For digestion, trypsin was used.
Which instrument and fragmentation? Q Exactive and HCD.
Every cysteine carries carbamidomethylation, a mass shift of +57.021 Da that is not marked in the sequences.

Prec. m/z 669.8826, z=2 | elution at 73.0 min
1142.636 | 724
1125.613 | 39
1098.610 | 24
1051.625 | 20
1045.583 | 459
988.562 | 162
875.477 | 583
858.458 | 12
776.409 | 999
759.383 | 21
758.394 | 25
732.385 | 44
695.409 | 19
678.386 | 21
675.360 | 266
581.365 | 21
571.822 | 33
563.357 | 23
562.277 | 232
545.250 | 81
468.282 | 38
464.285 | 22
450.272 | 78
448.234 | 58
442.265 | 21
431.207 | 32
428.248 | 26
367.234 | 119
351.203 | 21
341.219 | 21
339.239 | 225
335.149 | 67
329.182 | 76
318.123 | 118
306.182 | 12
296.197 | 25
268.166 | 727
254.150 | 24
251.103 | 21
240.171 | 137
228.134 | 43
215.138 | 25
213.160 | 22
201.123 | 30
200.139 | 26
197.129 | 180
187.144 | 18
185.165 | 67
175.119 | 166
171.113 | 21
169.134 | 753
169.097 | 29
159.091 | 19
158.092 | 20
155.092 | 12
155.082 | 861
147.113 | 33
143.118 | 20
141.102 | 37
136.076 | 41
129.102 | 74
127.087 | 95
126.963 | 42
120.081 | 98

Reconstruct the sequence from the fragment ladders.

A neutral mass of 1337.751 Da follows from the precursor at m/z 669.8826 with charge 2+.

We read the y series from the C-terminus, starting from water plus a proton (19.018):
y1 175.119: +156.101 = R
y2 335.149: +160.030 = C(+57.02)
y3 448.234: +113.085 = L/I
y4 562.277: +114.043 = N
y5 675.360: +113.083 = L/I
y6 776.409: +101.049 = T
y7 875.477: +99.068 = V
y8 988.562: +113.085 = L/I
y9 1045.583: +57.021 = G
y10 1142.636: +97.053 = P
From the final y ion to the full peptide (MH+): 196.12 = tentatively P + V, order unknown

b ions, from the N-terminus, starting at a proton (1.007):
b2 197.129: +196.122 = tentatively P + V, order unknown
b4 351.203: +154.074 = tentatively G + P, order unknown
b5 464.285: +113.082 = L/I
b6 563.357: +99.072 = V

Together the steps give {196.122}PGLVTLNLCR, with each open stretch written as its mass. I and L are not distinguished.

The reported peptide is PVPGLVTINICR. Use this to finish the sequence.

- PV: calculated 196.121, observed 196.122
Calculated mass 1337.749 Da; observed 1337.751 Da.

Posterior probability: 0.99
Explained peaks:
127.087  int. PG-CO
143.118  int. GL-CO
155.082  int. PG
158.092  y1-NH3
169.134  a2
171.113  int. GL
175.119  y1
185.165  int. LV-CO
187.144  int. TI-CO
197.129  b2
200.139  int. IN-CO
201.123  int. VT
213.160  int. LV
215.138  int. TI
228.134  int. IN
254.150  int. VPG
268.166  int. PGL
318.123  y2-NH3
329.182  int. TIN
335.149  y2
341.219  int. INI
351.203  b4
367.234  int. VPGL
428.248  int. VTIN
431.207  y3-NH3
442.265  int. TINI
448.234  y3
464.285  b5
468.282  int. PGLVT
545.250  y4-NH3
562.277  y4
563.357  b6
571.822  y10²⁺
581.365  int. PGLVTI
675.360  y5
758.394  y6-H2O
759.383  y6-NH3
776.409  y6
858.458  y7-NH3
875.477  y7
988.562  y8
1045.583  y9
1125.613  y10-NH3
1142.636  y10